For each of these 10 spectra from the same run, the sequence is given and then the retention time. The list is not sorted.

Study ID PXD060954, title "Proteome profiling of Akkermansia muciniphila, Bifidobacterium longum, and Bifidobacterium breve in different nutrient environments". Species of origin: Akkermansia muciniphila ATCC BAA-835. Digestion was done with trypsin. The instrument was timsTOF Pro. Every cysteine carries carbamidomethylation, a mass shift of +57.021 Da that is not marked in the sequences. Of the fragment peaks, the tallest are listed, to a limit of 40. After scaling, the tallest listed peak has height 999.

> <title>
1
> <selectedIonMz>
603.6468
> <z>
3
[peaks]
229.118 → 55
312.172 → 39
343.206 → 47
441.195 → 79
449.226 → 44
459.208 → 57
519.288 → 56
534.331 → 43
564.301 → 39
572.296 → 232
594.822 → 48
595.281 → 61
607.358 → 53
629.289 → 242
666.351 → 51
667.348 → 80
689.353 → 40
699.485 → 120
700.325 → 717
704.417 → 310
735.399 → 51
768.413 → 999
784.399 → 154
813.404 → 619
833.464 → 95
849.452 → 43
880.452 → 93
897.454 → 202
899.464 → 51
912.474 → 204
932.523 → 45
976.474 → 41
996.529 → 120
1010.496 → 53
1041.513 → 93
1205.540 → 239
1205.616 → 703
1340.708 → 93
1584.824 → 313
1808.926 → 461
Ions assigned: [(312.172, "y2 +HR"), (459.208, "y3 +M[Oxidation]"), (572.296, "y4 +L"), (768.413, "y6 +PV"), (897.454, "y7 +E"), (449.226, "y7(2+)"), (996.529, "y8 +V"), (629.289, "b5"), (700.325, "b6 +A"), (813.404, "b7 +I"), (912.474, "b8 +V"), (1041.513, "b9 +E"), (607.358, "y5-64"), (704.417, "y6-64"), (880.452, "y7-17"), (932.523, "y8-64"), (667.348, "b12-17(2+)"), (1808.926, "precursor"), (229.118, "DI internal")]
Candidate: REDIDAIVEPVLM[Oxidation]HR 99%
RT: 17.9 min

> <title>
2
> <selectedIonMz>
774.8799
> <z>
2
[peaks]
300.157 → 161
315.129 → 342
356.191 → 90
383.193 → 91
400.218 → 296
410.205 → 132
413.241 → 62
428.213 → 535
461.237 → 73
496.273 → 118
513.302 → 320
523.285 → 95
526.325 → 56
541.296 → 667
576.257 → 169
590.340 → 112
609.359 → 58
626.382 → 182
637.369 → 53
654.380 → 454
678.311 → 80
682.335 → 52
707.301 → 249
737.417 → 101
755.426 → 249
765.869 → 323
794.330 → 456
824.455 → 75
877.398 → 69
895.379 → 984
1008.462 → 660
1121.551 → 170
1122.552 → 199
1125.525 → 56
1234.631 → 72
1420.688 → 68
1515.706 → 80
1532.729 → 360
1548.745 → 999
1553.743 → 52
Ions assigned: [(461.237, "y5"), (576.257, "y6 +D"), (707.301, "y7 +M"), (794.330, "y8 +S"), (895.379, "y9 +T"), (1008.462, "y10 +L"), (1121.551, "y11 +L"), (1234.631, "y12 +I"), (682.335, "y13(2+) +E"), (1420.688, "y14 +G"), (315.129, "b4"), (428.213, "b5 +I"), (541.296, "b6 +L"), (654.380, "b7 +L"), (755.426, "b8 +T"), (410.205, "b5-18"), (523.285, "b6-18"), (737.417, "b8-18"), (824.455, "b9-18"), (400.218, "a5"), (513.302, "a6"), (626.382, "a7"), (765.869, "precursor-18(2+)"), (1548.745, "precursor"), (413.241, "GEIL internal"), (1122.552, "y11 M+1")]
Candidate: GAGEILLTSMDADGAK 99%
RT: 18.6 min

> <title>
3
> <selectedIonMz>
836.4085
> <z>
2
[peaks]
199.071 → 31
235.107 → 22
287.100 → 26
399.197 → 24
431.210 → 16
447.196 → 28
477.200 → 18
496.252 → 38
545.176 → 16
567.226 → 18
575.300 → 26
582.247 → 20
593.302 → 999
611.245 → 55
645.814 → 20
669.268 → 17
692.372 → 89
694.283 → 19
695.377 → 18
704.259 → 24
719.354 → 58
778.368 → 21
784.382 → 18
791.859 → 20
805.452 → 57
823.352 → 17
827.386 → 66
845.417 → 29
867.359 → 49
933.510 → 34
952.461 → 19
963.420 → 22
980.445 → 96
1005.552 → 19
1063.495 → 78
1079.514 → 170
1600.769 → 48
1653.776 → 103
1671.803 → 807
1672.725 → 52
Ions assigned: [(399.197, "y3 +HDK"), (496.252, "y4 +P"), (593.302, "y5 +P"), (692.372, "y6 +V"), (805.452, "y7 +L"), (933.510, "y8 +Q"), (645.814, "y12(2+)"), (719.354, "y13(2+) +F"), (1600.769, "y14 +Y"), (235.107, "b2 +AY"), (611.245, "b5 +FND"), (867.359, "b8 +GAQ"), (980.445, "b9 +L"), (1079.514, "b10 +V"), (963.420, "b9-17"), (1671.803, "precursor"), (447.196, "PPHD internal")]
Candidate: AYFNDGAQLVPPHDK 99%
RT: 14.4 min

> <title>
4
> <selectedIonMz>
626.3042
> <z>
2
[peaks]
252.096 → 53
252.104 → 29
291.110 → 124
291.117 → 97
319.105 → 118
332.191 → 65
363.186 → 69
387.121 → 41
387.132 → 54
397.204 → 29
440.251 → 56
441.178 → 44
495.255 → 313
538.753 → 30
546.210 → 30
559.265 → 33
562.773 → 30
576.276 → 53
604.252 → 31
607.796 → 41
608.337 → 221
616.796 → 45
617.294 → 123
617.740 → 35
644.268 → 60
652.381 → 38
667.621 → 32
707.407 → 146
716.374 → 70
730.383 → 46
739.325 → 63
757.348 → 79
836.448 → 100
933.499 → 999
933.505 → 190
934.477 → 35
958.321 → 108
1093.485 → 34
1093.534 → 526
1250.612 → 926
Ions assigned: [(332.191, "y4"), (495.255, "y5 +Y"), (608.337, "y6 +I"), (707.407, "y7 +V"), (836.448, "y8 +E"), (933.505, "y9 +P"), (1093.534, "y10 +C"), (319.105, "b3 +TGC"), (644.268, "b6 +PEV"), (757.348, "b7 +I"), (538.753, "y10-17(2+)"), (291.110, "a3"), (617.294, "precursor-18(2+)"), (387.132, "CPE internal")]
Candidate: TGCPEVIYGAGK 99%
RT: 12.3 min

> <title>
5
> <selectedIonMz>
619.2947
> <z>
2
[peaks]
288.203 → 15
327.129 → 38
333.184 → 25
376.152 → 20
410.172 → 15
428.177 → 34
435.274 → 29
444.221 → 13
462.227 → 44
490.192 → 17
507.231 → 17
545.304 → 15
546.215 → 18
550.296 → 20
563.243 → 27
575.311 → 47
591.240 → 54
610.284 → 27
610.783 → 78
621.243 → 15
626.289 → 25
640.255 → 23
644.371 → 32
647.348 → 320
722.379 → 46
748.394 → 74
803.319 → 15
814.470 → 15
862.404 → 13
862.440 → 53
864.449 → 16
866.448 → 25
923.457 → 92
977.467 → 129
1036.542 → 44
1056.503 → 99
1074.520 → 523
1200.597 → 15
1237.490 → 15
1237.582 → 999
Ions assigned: [(288.203, "y2 +LR"), (435.274, "y3 +F"), (550.296, "y4 +D"), (647.348, "y5 +P"), (748.394, "y6 +T"), (862.440, "y7 +N"), (977.467, "y8 +D"), (1074.520, "y9 +P"), (376.152, "b3 +YPD"), (490.192, "b4 +N"), (591.240, "b5 +T"), (803.319, "b7 +PD"), (1056.503, "y9-18"), (563.243, "a5"), (610.284, "precursor-18(2+)"), (610.783, "precursor-17(2+)"), (1237.582, "precursor"), (327.129, "PDN internal"), (428.177, "PDNT internal"), (640.255, "PDNTPD internal")]
Candidate: YPDNTPDFLR 99%
Likely also present: EALGGSFLETGR/2 at m/z 618.81, with y4 462.227, y5 575.311, y6 722.379, y9 923.457, y10 1036.542
RT: 16.8 min

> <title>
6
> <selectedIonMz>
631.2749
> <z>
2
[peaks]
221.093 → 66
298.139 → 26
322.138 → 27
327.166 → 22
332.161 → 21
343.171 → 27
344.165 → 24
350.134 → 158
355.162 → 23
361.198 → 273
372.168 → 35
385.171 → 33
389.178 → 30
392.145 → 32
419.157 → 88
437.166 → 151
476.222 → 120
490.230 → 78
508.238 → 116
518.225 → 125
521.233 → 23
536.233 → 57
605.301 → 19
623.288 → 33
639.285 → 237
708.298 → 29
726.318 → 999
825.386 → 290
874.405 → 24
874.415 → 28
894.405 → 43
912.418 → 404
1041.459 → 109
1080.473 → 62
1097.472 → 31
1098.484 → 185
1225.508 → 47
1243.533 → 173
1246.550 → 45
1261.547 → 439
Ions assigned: [(361.198, "y2 +WR"), (476.222, "y3 +D"), (639.285, "y4 +Y"), (726.318, "y5 +S"), (825.386, "y6 +V"), (912.418, "y7 +S"), (1041.459, "y8 +E"), (521.233, "y8(2+)"), (1098.484, "y9 +G"), (221.093, "b2 +YG"), (350.134, "b3 +E"), (437.166, "b4 +S"), (536.233, "b5 +V"), (894.405, "y7-18"), (1080.473, "y9-18"), (419.157, "b4-18"), (518.225, "b5-18"), (322.138, "a3"), (508.238, "a5"), (1261.547, "precursor")]
Candidate: YGESVSYDWR 99%
RT: 14.5 min

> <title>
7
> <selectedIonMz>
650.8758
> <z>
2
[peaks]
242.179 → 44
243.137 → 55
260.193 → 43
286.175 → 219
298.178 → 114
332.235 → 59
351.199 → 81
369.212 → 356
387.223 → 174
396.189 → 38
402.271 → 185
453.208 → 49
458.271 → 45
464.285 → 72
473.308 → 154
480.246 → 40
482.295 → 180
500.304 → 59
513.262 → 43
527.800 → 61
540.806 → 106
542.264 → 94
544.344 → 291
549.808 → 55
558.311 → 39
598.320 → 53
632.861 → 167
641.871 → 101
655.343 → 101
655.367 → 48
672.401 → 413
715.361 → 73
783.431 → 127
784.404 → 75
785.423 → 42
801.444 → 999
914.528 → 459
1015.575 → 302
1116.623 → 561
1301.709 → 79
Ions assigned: [(260.193, "y2 +LK"), (402.271, "y4 +AA"), (473.308, "y5 +A"), (544.344, "y6 +A"), (672.401, "y7 +Q"), (801.444, "y8 +E"), (914.528, "y9 +I"), (1015.575, "y10 +T"), (1116.623, "y11 +T"), (286.175, "b3 +AIT"), (387.223, "b4 +T"), (500.304, "b5 +I"), (783.431, "y8-18"), (549.808, "y11-18(2+)"), (369.212, "b4-18"), (482.295, "b5-18"), (641.871, "precursor-18(2+)")]
Candidate: AITTIEQAAAALK 99%
RT: 19.3 min

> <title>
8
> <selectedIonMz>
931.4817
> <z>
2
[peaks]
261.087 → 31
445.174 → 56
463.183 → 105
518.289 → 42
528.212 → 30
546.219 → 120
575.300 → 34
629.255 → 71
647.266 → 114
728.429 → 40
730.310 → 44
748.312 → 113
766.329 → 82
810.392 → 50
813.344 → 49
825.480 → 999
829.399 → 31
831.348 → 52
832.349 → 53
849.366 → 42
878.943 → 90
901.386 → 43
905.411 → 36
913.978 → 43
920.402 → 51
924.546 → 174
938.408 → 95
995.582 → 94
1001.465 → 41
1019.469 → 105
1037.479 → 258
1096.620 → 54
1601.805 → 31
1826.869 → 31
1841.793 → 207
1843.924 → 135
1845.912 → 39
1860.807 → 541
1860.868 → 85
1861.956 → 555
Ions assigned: [(518.289, "y4"), (728.429, "y6 +PL"), (825.480, "y7 +P"), (924.546, "y8 +V"), (995.582, "y9 +A"), (1096.620, "y10 +T"), (261.087, "b2 +ME"), (463.183, "b4 +TT"), (766.329, "b7 +TTT"), (938.408, "b9 +TA"), (1037.479, "b10 +V"), (445.174, "b4-18"), (546.219, "b5-18"), (647.266, "b6-18"), (748.312, "b7-18"), (849.366, "b8-18"), (920.402, "b9-18"), (1019.469, "b10-18"), (1861.956, "precursor")]
Candidate: METTTTTTAVPPLELTR 99%
RT: 18.5 min

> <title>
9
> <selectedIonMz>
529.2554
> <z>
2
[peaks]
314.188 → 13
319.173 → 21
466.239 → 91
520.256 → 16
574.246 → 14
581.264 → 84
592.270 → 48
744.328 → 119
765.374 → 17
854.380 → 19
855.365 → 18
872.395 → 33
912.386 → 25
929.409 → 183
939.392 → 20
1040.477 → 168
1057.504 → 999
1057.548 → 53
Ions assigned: [(319.173, "y3 +GSR"), (466.239, "y4 +F"), (581.264, "y5 +D"), (744.328, "y6 +Y"), (872.395, "y7 +Q"), (929.409, "y8 +G"), (592.270, "b5"), (854.380, "y7-18"), (855.365, "y7-17"), (912.386, "y8-17"), (520.256, "precursor-18(2+)"), (1057.504, "precursor")]
Candidate: KGQYDFGSR 99%
RT: 8.6 min

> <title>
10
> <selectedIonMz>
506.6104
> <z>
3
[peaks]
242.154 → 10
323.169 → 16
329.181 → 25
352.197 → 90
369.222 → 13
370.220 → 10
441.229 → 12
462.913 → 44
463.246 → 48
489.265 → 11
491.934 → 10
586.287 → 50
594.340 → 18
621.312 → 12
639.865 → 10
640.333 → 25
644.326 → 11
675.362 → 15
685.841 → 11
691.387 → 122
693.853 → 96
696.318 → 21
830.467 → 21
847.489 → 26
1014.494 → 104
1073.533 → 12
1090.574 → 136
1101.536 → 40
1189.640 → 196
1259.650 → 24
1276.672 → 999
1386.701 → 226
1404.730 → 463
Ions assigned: [(369.222, "y3 +PPR"), (594.340, "y5 +PQ"), (691.387, "y6 +P"), (847.489, "y7 +R"), (1090.574, "y9 +NE"), (1189.640, "y10 +V"), (1276.672, "y11 +S"), (1404.730, "y12 +Q"), (329.181, "b3 +IQS"), (352.197, "y3-17"), (830.467, "y7-17"), (1259.650, "y11-17"), (323.169, "PPQ internal")]
Candidate: IQSVNERPPQPPR 99%
RT: 9.6 min